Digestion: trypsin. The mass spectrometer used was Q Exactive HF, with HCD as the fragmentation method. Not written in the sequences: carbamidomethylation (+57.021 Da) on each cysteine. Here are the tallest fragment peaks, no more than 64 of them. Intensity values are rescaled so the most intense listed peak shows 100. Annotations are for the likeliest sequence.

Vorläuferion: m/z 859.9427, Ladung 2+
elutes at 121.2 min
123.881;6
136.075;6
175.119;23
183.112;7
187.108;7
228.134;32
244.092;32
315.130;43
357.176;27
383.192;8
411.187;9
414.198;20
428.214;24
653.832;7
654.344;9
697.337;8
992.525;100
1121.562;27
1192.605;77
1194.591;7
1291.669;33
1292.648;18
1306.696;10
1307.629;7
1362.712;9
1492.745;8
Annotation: 175.119 [y1 +R]; 697.337 [y5]; 992.525 [y8 +PVV]; 1121.562 [y9 +E]; 1192.605 [y10 +A]; 1291.669 [y11 +V]; 1362.712 [y12 +A]; 228.134 [b2 +IN]; 357.176 [b3 +E]; 428.214 [b4 +A]; 411.187 [b4-NH3]; 244.092 [internal NE]; 315.130 [internal NEA]; 414.198 [internal NEAV]; 136.075 [Imm-Y]
Ranked matches:
1. INEAVAEPVVYMIDR (near certain)
Modifications: none; Calculated monoisotopic mass: 1717.8709 Da; Error: -0.0 ppm; Explained intensity: 83%